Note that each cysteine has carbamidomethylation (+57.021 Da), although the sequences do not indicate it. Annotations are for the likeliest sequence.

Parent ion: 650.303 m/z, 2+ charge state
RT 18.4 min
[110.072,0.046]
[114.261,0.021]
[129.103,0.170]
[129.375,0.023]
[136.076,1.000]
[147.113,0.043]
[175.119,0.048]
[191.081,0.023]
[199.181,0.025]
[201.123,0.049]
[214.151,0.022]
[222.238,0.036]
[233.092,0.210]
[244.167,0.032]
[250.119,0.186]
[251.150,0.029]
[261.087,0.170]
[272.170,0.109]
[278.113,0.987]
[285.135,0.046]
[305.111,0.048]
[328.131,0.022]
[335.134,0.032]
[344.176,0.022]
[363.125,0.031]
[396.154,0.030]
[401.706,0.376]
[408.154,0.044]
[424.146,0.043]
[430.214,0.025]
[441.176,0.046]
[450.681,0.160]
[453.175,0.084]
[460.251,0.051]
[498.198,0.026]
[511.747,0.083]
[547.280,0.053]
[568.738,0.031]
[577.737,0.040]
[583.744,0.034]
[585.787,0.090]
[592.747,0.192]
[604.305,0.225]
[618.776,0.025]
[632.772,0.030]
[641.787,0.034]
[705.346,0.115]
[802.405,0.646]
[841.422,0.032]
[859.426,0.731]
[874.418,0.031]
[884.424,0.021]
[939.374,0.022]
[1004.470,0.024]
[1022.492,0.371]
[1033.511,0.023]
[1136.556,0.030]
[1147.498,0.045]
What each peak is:
136.076 immonium Y
175.119 y1
250.119 a2
261.087 b2-NH3
272.170 y2
278.113 b2
335.134 int(NYG)
344.176 y7-H2O(2+)
401.706 y8(2+)
424.146 b3-NH3
430.214 y9(2+)
441.176 b3
460.251 y4
498.198 b4
511.747 y10(2+)
547.280 y5
604.305 y6
641.787 precursor-NH3(2+)
705.346 y7
802.405 y8
841.422 y9-H2O
859.426 y9
1004.470 y10-H2O
1022.492 y10
Peptide: YNYGPTGSSTPR (99%)
Chemical formula: C56H82N16O20 | Monoisotopic mass: 1298.5891 Da | Matched intensity: 75% | Backbone bonds with an ion: 9 of 11 | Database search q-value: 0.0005 | Source protein: Collagen IV NC1 domain-containing protein (PSYICH_LOCUS8565, A0A9P0D0J9) | Protein positions: 115-126 | Protein's organism: Psylliodes chrysocephalus | Order taken from the database: Y1-N2, S9-T10

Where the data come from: The sample was taken from Psylliodes chrysocephalus. The sample: material: whole body, adult females (pool of 4). Protein cleavage by trypsin. Fragmentation by HCD; spectra measured on Q Exactive.